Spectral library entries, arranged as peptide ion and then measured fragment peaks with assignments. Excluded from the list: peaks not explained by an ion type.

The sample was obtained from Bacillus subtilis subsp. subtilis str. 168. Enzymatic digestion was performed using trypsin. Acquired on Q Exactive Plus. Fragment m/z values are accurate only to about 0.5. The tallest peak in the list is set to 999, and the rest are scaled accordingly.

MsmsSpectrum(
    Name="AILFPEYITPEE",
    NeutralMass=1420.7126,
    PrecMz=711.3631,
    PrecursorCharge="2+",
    x=[374.17, 417.22, 445.08, 475.22, 542.41, 671.32, 751.14, 834.41, 947.34, 977.43, 1048.51, 1237.46, 1274.47],
    i=[184, 62, 131, 394, 49, 86, 117, 26, 999, 552, 392, 36, 68],
    annotation=["y3", "a4", "b4", "y4", "b5", "b6", "y6", "b7", "b8", "y8", "b9", "y10", "b11"]
)
Probability: 99%

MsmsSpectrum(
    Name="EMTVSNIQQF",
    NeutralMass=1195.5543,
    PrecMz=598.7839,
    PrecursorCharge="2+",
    x=[261.13, 276.16, 294.25, 344.04, 362.25, 422.05, 443.17, 461.04, 530.16, 535.35, 644.12, 649.25, 662.25, 718.30, 719.30, 736.34, 775.29, 818.30, 835.39, 885.28, 903.29, 936.52, 1013.34, 1014.33, 1031.25],
    i=[46, 257, 399, 88, 70, 653, 439, 397, 204, 398, 226, 246, 372, 145, 169, 941, 999, 46, 175, 301, 799, 48, 145, 101, 721],
    annotation=["b2", "y2-18", "y2", "b3-18", "b3", "y3", "b4-18", "b4", "b5-18", "y4", "b6-18", "y5", "b6", "y6-18", "y6-17", "y6", "b7", "y7-17", "y7", "b8-18", "b8", "y8", "b9-18", "b9-18 iso1", "b9"]
)
Probability: 99%

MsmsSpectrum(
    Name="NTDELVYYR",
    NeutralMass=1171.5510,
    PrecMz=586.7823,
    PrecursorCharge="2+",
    x=[175.10, 188.08, 199.05, 215.99, 313.23, 338.14, 442.30, 460.09, 501.35, 529.66, 600.37, 654.24, 655.34, 672.33, 673.34, 713.43, 714.40, 807.36, 817.34, 835.34, 842.53, 939.49, 957.49, 958.40, 980.49, 981.31, 998.62, 999.78],
    i=[20, 16, 35, 63, 22, 218, 88, 102, 999, 124, 398, 161, 226, 280, 35, 281, 36, 32, 105, 75, 150, 36, 421, 59, 28, 63, 57, 20],
    annotation=["y1", "a2", "b2-17", "b2", "b3-18", "y2", "b4-18", "b4", "y3", "y8(2+)", "y4", "b6-18", "b6-17", "b6", "b6 iso1", "y5", "y5 iso1", "a7", "b7-18", "b7", "y6", "y7-18", "y7", "y7 iso1", "b8-18", "b8-17", "b8", "b8 iso1"]
)
Probability: 99%